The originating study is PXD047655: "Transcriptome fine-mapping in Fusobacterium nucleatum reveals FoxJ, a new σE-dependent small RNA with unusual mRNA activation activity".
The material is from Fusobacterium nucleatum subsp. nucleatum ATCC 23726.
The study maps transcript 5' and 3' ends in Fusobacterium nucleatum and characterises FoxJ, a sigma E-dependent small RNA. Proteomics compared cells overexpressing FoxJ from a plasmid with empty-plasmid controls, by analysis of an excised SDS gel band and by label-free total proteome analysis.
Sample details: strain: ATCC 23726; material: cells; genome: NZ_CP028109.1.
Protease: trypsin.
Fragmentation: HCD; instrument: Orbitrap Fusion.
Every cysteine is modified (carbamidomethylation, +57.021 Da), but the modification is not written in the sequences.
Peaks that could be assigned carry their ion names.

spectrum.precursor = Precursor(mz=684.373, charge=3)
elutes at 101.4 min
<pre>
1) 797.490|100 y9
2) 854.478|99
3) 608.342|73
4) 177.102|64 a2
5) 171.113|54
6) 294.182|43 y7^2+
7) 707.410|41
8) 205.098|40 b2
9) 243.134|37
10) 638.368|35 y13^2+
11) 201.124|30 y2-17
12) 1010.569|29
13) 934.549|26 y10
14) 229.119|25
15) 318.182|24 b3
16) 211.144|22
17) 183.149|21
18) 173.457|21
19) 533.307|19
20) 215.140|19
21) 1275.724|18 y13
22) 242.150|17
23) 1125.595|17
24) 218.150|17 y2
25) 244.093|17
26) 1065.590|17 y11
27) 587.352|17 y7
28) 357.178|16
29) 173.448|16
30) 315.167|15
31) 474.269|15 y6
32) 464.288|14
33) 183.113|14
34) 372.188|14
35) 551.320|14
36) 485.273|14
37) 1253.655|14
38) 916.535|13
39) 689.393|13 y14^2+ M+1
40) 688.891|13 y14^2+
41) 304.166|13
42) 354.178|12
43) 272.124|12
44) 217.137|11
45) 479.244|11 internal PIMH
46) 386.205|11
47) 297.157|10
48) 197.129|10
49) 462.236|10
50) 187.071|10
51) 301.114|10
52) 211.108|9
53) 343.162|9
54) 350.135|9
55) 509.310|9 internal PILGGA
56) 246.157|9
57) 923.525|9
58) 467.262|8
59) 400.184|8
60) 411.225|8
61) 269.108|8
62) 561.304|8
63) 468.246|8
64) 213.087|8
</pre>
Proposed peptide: GFLEVETPIMHPILGGAAAK, about even or GFLEVETPLMHPILGGAAAK, about even
These differ only by I and L, which have the same mass.